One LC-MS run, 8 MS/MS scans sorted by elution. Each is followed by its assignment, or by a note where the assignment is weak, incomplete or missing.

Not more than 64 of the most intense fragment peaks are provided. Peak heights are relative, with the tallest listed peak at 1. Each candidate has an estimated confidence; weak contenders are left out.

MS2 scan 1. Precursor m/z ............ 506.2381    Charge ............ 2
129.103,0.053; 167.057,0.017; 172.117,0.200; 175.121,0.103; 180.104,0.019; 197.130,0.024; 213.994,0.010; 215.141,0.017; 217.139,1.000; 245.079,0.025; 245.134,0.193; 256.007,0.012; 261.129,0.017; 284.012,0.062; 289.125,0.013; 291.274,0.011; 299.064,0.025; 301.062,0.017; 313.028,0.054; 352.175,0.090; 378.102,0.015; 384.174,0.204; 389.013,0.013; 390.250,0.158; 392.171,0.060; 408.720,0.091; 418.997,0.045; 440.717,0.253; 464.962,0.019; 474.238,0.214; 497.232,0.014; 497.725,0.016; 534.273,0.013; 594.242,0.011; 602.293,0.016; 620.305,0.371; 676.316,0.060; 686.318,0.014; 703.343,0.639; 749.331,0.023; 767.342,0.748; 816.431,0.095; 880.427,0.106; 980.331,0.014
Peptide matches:
#1 MIM(ox)DDSKR, probability 0.99
Share of listed intensity explained: 86%; Species: Homo sapiens
Interpreted peaks:
129.103,0.053 = none; 167.057,0.017 = none; 172.117,0.200 = none; 175.121,0.103 = y1; 180.104,0.019 = none; 197.130,0.024 = none; 213.994,0.010 = none; 215.141,0.017 = none; 217.139,1.000 = a2; 245.079,0.025 = none; 245.134,0.193 = b2; 256.007,0.012 = none; 261.129,0.017 = IM(ox) internal; 284.012,0.062 = none; 289.125,0.013 = none; 291.274,0.011 = none; 299.064,0.025 = none; 301.062,0.017 = none; 313.028,0.054 = none; 352.175,0.090 = y6-CH4SO++; 378.102,0.015 = M(ox)DD internal; 384.174,0.204 = y6++; 389.013,0.013 = none; 390.250,0.158 = y3; 392.171,0.060 = b3; 408.720,0.091 = y7-CH4SO++; 418.997,0.045 = none; 440.717,0.253 = y7++; 464.962,0.019 = none; 474.238,0.214 = precursor-CH4SO++; 497.232,0.014 = precursor-H2O++; 497.725,0.016 = precursor-NH3++; 534.273,0.013 = none; 594.242,0.011 = none; 602.293,0.016 = y5-H2O; 620.305,0.371 = y5; 676.316,0.060 = none; 686.318,0.014 = none; 703.343,0.639 = y6-CH4SO; 749.331,0.023 = y6-H2O; 767.342,0.748 = y6; 816.431,0.095 = y7-CH4SO; 880.427,0.106 = y7; 980.331,0.014 = none

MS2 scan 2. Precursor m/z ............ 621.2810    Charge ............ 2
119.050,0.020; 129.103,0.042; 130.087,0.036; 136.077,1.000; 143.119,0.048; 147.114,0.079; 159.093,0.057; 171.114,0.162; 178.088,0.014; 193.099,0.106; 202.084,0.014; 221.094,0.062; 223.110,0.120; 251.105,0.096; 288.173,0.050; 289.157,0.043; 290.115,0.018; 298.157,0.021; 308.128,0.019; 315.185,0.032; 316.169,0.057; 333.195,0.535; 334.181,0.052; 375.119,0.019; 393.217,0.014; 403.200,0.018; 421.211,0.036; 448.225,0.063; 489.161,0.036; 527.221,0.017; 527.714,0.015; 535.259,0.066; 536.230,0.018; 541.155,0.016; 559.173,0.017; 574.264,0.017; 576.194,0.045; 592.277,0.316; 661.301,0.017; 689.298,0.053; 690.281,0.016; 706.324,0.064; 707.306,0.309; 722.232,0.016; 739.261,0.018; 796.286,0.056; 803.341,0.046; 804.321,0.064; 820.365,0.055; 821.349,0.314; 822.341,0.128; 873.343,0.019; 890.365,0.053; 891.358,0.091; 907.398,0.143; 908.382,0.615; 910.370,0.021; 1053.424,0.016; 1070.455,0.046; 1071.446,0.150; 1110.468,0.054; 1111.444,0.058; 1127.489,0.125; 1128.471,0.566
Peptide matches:
#1 IGYSNN(deam)GSDWK, probability 0.98
Share of listed intensity explained: 85%; Species: Homo sapiens
Interpreted peaks:
119.050,0.020 = none; 129.103,0.042 = y1-H2O; 130.087,0.036 = y1-NH3; 136.077,1.000 = Y immonium; 143.119,0.048 = a2; 147.114,0.079 = y1; 159.093,0.057 = W immonium; 171.114,0.162 = b2; 178.088,0.014 = none; 193.099,0.106 = GY-CO internal; 202.084,0.014 = SN internal; 221.094,0.062 = GY internal; 223.110,0.120 = YS-CO internal; 251.105,0.096 = YS internal; 288.173,0.050 = none; 289.157,0.043 = none; 290.115,0.018 = GYS-H2O internal; 298.157,0.021 = none; 308.128,0.019 = GYS internal; 315.185,0.032 = y2-H2O; 316.169,0.057 = b3-H2O; 333.195,0.535 = y2; 334.181,0.052 = b3; 375.119,0.019 = N(deam)GSD internal; 393.217,0.014 = a4; 403.200,0.018 = b4-H2O; 421.211,0.036 = b4; 448.225,0.063 = y3; 489.161,0.036 = none; 527.221,0.017 = y9-H2O++; 527.714,0.015 = y9-NH3++; 535.259,0.066 = b5; 536.230,0.018 = y9++; 541.155,0.016 = none; 559.173,0.017 = none; 574.264,0.017 = y5-H2O; 576.194,0.045 = none; 592.277,0.316 = y5; 661.301,0.017 = none; 689.298,0.053 = b7-H2O; 690.281,0.016 = b7-NH3; 706.324,0.064 = none; 707.306,0.309 = b7; 722.232,0.016 = none; 739.261,0.018 = none; 796.286,0.056 = none; 803.341,0.046 = y7-H2O; 804.321,0.064 = y7-NH3; 820.365,0.055 = none; 821.349,0.314 = y7; 822.341,0.128 = none; 873.343,0.019 = none; 890.365,0.053 = y8-H2O; 891.358,0.091 = b9-H2O; 907.398,0.143 = none; 908.382,0.615 = y8; 910.370,0.021 = none; 1053.424,0.016 = none; 1070.455,0.046 = none; 1071.446,0.150 = y9; 1110.468,0.054 = y10-H2O; 1111.444,0.058 = y10-NH3; 1127.489,0.125 = none; 1128.471,0.566 = y10

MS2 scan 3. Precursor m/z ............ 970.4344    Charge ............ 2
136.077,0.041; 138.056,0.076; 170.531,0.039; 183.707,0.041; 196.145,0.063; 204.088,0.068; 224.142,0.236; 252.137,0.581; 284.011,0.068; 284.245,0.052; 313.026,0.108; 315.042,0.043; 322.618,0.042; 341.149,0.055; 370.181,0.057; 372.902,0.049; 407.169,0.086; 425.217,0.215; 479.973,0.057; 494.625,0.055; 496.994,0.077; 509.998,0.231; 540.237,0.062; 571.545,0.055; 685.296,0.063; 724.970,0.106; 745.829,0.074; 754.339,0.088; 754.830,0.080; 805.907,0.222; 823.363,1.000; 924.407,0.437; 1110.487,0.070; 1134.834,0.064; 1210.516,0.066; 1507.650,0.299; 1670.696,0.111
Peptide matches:
#1 (ac)-LNYPENGWTPGEDSYR, probability 0.90
Share of listed intensity explained: 59%; Species: Homo sapiens
Interpreted peaks:
136.077,0.041 = Y immonium; 138.056,0.076 = none; 170.531,0.039 = none; 183.707,0.041 = none; 196.145,0.063 = none; 204.088,0.068 = none; 224.142,0.236 = none; 252.137,0.581 = b2-H2O; 284.011,0.068 = none; 284.245,0.052 = none; 313.026,0.108 = none; 315.042,0.043 = none; 322.618,0.042 = none; 341.149,0.055 = PEN internal; 370.181,0.057 = none; 372.902,0.049 = none; 407.169,0.086 = none; 425.217,0.215 = y3; 479.973,0.057 = none; 494.625,0.055 = none; 496.994,0.077 = none; 509.998,0.231 = none; 540.237,0.062 = y4; 571.545,0.055 = none; 685.296,0.063 = PENGWT internal; 724.970,0.106 = none; 745.829,0.074 = none; 754.339,0.088 = y13++; 754.830,0.080 = none; 805.907,0.222 = none; 823.363,1.000 = y7; 924.407,0.437 = y8; 1110.487,0.070 = y9; 1134.834,0.064 = none; 1210.516,0.066 = none; 1507.650,0.299 = y13; 1670.696,0.111 = y14

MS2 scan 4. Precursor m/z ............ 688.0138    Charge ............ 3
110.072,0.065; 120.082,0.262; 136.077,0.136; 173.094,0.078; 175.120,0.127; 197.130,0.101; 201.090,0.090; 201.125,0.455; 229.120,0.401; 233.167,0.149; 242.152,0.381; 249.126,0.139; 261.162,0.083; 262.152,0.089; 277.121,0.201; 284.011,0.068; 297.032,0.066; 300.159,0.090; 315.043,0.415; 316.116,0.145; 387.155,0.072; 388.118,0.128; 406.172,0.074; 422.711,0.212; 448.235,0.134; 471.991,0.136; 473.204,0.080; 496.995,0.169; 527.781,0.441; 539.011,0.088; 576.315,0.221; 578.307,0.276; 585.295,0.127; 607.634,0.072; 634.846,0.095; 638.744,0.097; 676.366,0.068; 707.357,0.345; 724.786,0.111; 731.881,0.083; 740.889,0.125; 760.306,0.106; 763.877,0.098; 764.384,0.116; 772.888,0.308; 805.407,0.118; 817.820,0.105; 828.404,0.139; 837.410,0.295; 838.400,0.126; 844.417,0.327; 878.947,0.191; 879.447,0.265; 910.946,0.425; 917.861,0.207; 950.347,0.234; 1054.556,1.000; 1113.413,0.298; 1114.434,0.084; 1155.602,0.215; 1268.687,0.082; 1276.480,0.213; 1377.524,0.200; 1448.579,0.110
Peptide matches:
#1 GAIFEEM(ox)LTPLHMSQSVR, probability 0.99
Share of listed intensity explained: 57%; Species: Homo sapiens
Interpreted peaks:
110.072,0.065 = H immonium; 120.082,0.262 = F immonium; 136.077,0.136 = none; 173.094,0.078 = none; 175.120,0.127 = y1; 197.130,0.101 = none; 201.090,0.090 = none; 201.125,0.455 = none; 229.120,0.401 = none; 233.167,0.149 = IF-CO internal; 242.152,0.381 = b3; 249.126,0.139 = FE-CO internal; 261.162,0.083 = IF internal; 262.152,0.089 = none; 277.121,0.201 = FE internal; 284.011,0.068 = none; 297.032,0.066 = none; 300.159,0.090 = none; 315.043,0.415 = none; 316.116,0.145 = none; 387.155,0.072 = none; 388.118,0.128 = none; 406.172,0.074 = none; 422.711,0.212 = y7++; 448.235,0.134 = none; 471.991,0.136 = none; 473.204,0.080 = none; 496.995,0.169 = none; 527.781,0.441 = y9++; 539.011,0.088 = none; 576.315,0.221 = y5; 578.307,0.276 = y10++; 585.295,0.127 = none; 607.634,0.072 = y15+++; 634.846,0.095 = y11++; 638.744,0.097 = none; 676.366,0.068 = none; 707.357,0.345 = y6; 724.786,0.111 = none; 731.881,0.083 = none; 740.889,0.125 = y13-CH4SO++; 760.306,0.106 = none; 763.877,0.098 = y13-H2O++; 764.384,0.116 = y13-H2O++ iso1; 772.888,0.308 = y13++; 805.407,0.118 = y14-CH4SO++; 817.820,0.105 = none; 828.404,0.139 = y14-H2O++; 837.410,0.295 = y14++; 838.400,0.126 = none; 844.417,0.327 = y7; 878.947,0.191 = y15-CH4SO++; 879.447,0.265 = y15-CH4SO++ iso1; 910.946,0.425 = y15++; 917.861,0.207 = none; 950.347,0.234 = none; 1054.556,1.000 = y9; 1113.413,0.298 = none; 1114.434,0.084 = none; 1155.602,0.215 = y10; 1268.687,0.082 = y11; 1276.480,0.213 = none; 1377.524,0.200 = none; 1448.579,0.110 = none

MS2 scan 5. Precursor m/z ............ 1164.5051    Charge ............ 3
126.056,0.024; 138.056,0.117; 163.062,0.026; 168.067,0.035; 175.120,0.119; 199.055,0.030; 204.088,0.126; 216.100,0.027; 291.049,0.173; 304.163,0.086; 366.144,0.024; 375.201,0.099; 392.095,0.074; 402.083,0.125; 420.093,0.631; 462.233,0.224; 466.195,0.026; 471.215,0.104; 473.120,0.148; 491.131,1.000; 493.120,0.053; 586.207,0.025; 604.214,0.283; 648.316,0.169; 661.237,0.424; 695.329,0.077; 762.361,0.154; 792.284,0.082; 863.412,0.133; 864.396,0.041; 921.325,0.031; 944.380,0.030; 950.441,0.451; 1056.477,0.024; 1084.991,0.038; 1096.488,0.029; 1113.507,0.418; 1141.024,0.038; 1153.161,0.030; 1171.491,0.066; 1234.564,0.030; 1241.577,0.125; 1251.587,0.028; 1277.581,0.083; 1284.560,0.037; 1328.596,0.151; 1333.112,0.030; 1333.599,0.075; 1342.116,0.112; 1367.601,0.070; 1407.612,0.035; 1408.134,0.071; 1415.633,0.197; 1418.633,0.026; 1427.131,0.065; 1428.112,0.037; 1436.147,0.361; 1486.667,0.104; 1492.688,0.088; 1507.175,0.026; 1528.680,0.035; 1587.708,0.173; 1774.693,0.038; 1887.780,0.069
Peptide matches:
#1 C(cam)M(ox)EALGMESGEIHSDQITASSQYSTNWSAER, probability 0.99
Share of listed intensity explained: 47%; Species: Homo sapiens
Interpreted peaks:
126.056,0.024 = none; 138.056,0.117 = none; 163.062,0.026 = none; 168.067,0.035 = none; 175.120,0.119 = y1; 199.055,0.030 = none; 204.088,0.126 = none; 216.100,0.027 = SQ internal; 291.049,0.173 = none; 304.163,0.086 = y2; 366.144,0.024 = none; 375.201,0.099 = y3; 392.095,0.074 = none; 402.083,0.125 = none; 420.093,0.631 = none; 462.233,0.224 = y4; 466.195,0.026 = SSQY internal; 471.215,0.104 = none; 473.120,0.148 = none; 491.131,1.000 = none; 493.120,0.053 = none; 586.207,0.025 = none; 604.214,0.283 = none; 648.316,0.169 = y5; 661.237,0.424 = none; 695.329,0.077 = none; 762.361,0.154 = y6; 792.284,0.082 = none; 863.412,0.133 = y7; 864.396,0.041 = none; 921.325,0.031 = none; 944.380,0.030 = b17-NH3++; 950.441,0.451 = y8; 1056.477,0.024 = none; 1084.991,0.038 = none; 1096.488,0.029 = y9-NH3; 1113.507,0.418 = y9; 1141.024,0.038 = y20++; 1153.161,0.030 = none; 1171.491,0.066 = none; 1234.564,0.030 = none; 1241.577,0.125 = y10; 1251.587,0.028 = none; 1277.581,0.083 = y23++; 1284.560,0.037 = none; 1328.596,0.151 = y11; 1333.112,0.030 = y24-H2O++; 1333.599,0.075 = y24-NH3++; 1342.116,0.112 = y24++; 1367.601,0.070 = none; 1407.612,0.035 = y25++; 1408.134,0.071 = none; 1415.633,0.197 = y12; 1418.633,0.026 = none; 1427.131,0.065 = y26-H2O++; 1428.112,0.037 = none; 1436.147,0.361 = y26++; 1486.667,0.104 = y13; 1492.688,0.088 = y27++; 1507.175,0.026 = none; 1528.680,0.035 = none; 1587.708,0.173 = y14; 1774.693,0.038 = b16-NH3; 1887.780,0.069 = b17-NH3

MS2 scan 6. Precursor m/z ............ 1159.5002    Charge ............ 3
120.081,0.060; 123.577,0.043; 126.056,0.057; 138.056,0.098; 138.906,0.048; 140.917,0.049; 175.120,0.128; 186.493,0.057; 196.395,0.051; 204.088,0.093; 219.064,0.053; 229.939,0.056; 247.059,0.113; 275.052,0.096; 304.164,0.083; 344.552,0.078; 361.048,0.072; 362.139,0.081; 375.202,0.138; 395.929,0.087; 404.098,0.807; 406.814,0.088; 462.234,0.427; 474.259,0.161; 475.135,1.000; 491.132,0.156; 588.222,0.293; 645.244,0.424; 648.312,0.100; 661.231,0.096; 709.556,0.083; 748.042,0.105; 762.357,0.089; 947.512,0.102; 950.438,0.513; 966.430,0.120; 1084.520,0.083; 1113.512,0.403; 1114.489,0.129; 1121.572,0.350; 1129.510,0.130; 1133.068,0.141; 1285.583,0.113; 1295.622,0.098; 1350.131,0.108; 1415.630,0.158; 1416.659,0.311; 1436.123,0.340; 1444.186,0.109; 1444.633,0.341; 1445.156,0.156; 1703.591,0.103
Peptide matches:
#1 C(cam)MEALGMESGEIHSDQITASSQYSTNWSAER isolated at M+1, probability 0.50
#2 C(cam)MEALGMESGEIHSDQ(deam)ITASSQYSTNWSAER, probability 0.40
The extra dalton could be deamidation or an isotope peak.
Species: Homo sapiens
Interpreted peaks, assuming the first:
120.081,0.060 = none; 123.577,0.043 = none; 126.056,0.057 = none; 138.056,0.098 = none; 138.906,0.048 = none; 140.917,0.049 = none; 175.120,0.128 = y1; 186.493,0.057 = none; 196.395,0.051 = none; 204.088,0.093 = none; 219.064,0.053 = none; 229.939,0.056 = none; 247.059,0.113 = none; 275.052,0.096 = none; 304.164,0.083 = y2; 344.552,0.078 = none; 361.048,0.072 = none; 362.139,0.081 = none; 375.202,0.138 = y3; 395.929,0.087 = none; 404.098,0.807 = none; 406.814,0.088 = none; 462.234,0.427 = y4; 474.259,0.161 = none; 475.135,1.000 = none; 491.132,0.156 = none; 588.222,0.293 = none; 645.244,0.424 = none; 648.312,0.100 = y5; 661.231,0.096 = none; 709.556,0.083 = none; 748.042,0.105 = none; 762.357,0.089 = y6; 947.512,0.102 = none; 950.438,0.513 = y8; 966.430,0.120 = none; 1084.520,0.083 = none; 1113.512,0.403 = y9; 1114.489,0.129 = none; 1121.572,0.350 = none; 1129.510,0.130 = none; 1133.068,0.141 = none; 1285.583,0.113 = none; 1295.622,0.098 = none; 1350.131,0.108 = none; 1415.630,0.158 = y12; 1416.659,0.311 = none; 1436.123,0.340 = y26++; 1444.186,0.109 = none; 1444.633,0.341 = none; 1445.156,0.156 = none; 1703.591,0.103 = none

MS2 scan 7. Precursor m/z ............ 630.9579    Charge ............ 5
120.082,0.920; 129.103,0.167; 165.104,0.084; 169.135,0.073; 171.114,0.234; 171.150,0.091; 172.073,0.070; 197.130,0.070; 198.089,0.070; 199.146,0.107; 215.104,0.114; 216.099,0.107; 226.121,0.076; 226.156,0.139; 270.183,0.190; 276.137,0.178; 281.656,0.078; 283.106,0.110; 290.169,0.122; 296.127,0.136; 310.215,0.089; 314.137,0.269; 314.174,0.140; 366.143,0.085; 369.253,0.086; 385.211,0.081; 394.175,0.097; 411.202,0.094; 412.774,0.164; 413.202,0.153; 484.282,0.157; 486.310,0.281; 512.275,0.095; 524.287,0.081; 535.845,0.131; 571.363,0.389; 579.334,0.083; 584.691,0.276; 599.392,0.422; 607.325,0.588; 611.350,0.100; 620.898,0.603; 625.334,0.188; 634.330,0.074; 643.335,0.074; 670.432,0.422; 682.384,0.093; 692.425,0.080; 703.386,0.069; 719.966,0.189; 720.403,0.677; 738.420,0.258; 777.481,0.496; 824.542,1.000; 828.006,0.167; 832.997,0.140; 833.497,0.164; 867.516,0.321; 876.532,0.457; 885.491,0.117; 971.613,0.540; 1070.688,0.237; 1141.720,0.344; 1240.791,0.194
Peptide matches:
#1 EGNKPVLFQGNTNPTDVVVAVFPKPLITR, probability 0.99
Share of listed intensity explained: 79%; Species: Homo sapiens
Interpreted peaks:
120.082,0.920 = F immonium; 129.103,0.167 = none; 165.104,0.084 = none; 169.135,0.073 = PV-CO internal; 171.114,0.234 = VA internal; 171.150,0.091 = VV-CO internal; 172.073,0.070 = GN internal; 197.130,0.070 = PV internal; 198.089,0.070 = NT-H2O internal; 199.146,0.107 = VV internal; 215.104,0.114 = DV internal; 216.099,0.107 = NT internal; 226.121,0.076 = none; 226.156,0.139 = KP internal; 270.183,0.190 = VVA internal; 276.137,0.178 = FQ internal; 281.656,0.078 = none; 283.106,0.110 = b3-H2O; 290.169,0.122 = none; 296.127,0.136 = PTD-H2O internal; 310.215,0.089 = PVL internal; 314.137,0.269 = PTD internal; 314.174,0.140 = DVV internal; 366.143,0.085 = none; 369.253,0.086 = VVVA internal; 385.211,0.081 = none; 394.175,0.097 = none; 411.202,0.094 = b4-H2O; 412.774,0.164 = y7++; 413.202,0.153 = none; 484.282,0.157 = none; 486.310,0.281 = y8++; 512.275,0.095 = PTDVV internal; 524.287,0.081 = none; 535.845,0.131 = y9++; 571.363,0.389 = y10++; 579.334,0.083 = none; 584.691,0.276 = y16+++; 599.392,0.422 = y5; 607.325,0.588 = b6-H2O; 611.350,0.100 = none; 620.898,0.603 = y11++; 625.334,0.188 = b6; 634.330,0.074 = b12-H2O++; 643.335,0.074 = b12++; 670.432,0.422 = y12++; 682.384,0.093 = none; 692.425,0.080 = none; 703.386,0.069 = none; 719.966,0.189 = y13++; 720.403,0.677 = none; 738.420,0.258 = b7; 777.481,0.496 = y14++; 824.542,1.000 = y7; 828.006,0.167 = y15++; 832.997,0.140 = none; 833.497,0.164 = none; 867.516,0.321 = none; 876.532,0.457 = y16++; 885.491,0.117 = b8; 971.613,0.540 = y8; 1070.688,0.237 = y9; 1141.720,0.344 = y10; 1240.791,0.194 = y11

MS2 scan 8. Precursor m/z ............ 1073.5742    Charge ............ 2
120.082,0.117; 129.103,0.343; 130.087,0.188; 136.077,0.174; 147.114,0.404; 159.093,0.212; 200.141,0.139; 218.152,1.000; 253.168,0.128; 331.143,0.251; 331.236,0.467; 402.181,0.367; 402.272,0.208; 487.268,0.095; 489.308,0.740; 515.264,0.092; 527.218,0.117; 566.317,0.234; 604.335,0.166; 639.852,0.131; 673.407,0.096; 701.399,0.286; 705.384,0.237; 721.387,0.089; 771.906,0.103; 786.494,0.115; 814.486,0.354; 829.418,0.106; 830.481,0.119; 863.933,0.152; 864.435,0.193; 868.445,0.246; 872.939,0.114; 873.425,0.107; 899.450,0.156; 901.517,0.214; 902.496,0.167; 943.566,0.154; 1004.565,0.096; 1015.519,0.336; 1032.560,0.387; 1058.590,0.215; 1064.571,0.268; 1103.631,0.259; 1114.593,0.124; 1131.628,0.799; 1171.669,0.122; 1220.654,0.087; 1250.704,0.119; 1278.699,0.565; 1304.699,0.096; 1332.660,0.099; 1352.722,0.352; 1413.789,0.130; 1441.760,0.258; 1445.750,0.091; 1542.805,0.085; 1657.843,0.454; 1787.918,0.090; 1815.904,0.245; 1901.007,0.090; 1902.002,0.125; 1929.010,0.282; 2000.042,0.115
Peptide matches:
#1 IRSSSGILSMVFYTDSAIAK, probability 0.99
Share of listed intensity explained: 82%; Species: Homo sapiens
Interpreted peaks:
120.082,0.117 = F immonium; 129.103,0.343 = y1-H2O; 130.087,0.188 = y1-NH3; 136.077,0.174 = Y immonium; 147.114,0.404 = y1; 159.093,0.212 = none; 200.141,0.139 = y2-H2O; 218.152,1.000 = y2; 253.168,0.128 = b2-NH3; 331.143,0.251 = none; 331.236,0.467 = y3; 402.181,0.367 = none; 402.272,0.208 = y4; 487.268,0.095 = none; 489.308,0.740 = y5; 515.264,0.092 = none; 527.218,0.117 = FYTD internal; 566.317,0.234 = b11++; 604.335,0.166 = y6; 639.852,0.131 = b12++; 673.407,0.096 = a7; 701.399,0.286 = b7; 705.384,0.237 = y7; 721.387,0.089 = b13++; 771.906,0.103 = b14++; 786.494,0.115 = a8; 814.486,0.354 = b8; 829.418,0.106 = b15++; 830.481,0.119 = none; 863.933,0.152 = b16-H2O++; 864.435,0.193 = b16-NH3++; 868.445,0.246 = y8; 872.939,0.114 = b16++; 873.425,0.107 = none; 899.450,0.156 = b17-H2O++; 901.517,0.214 = b9; 902.496,0.167 = none; 943.566,0.154 = none; 1004.565,0.096 = a10; 1015.519,0.336 = y9; 1032.560,0.387 = b10; 1058.590,0.215 = none; 1064.571,0.268 = precursor-H2O++; 1103.631,0.259 = a11; 1114.593,0.124 = y10; 1131.628,0.799 = b11; 1171.669,0.122 = none; 1220.654,0.087 = none; 1250.704,0.119 = a12; 1278.699,0.565 = b12; 1304.699,0.096 = none; 1332.660,0.099 = y12; 1352.722,0.352 = none; 1413.789,0.130 = none; 1441.760,0.258 = b13; 1445.750,0.091 = y13; 1542.805,0.085 = b14; 1657.843,0.454 = b15; 1787.918,0.090 = a17; 1815.904,0.245 = b17; 1901.007,0.090 = a18; 1902.002,0.125 = a18 iso1; 1929.010,0.282 = b18; 2000.042,0.115 = b19

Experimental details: This one is from Homo sapiens. Enzyme used for proteolysis: trypsin. Fragmentation was done with HCD.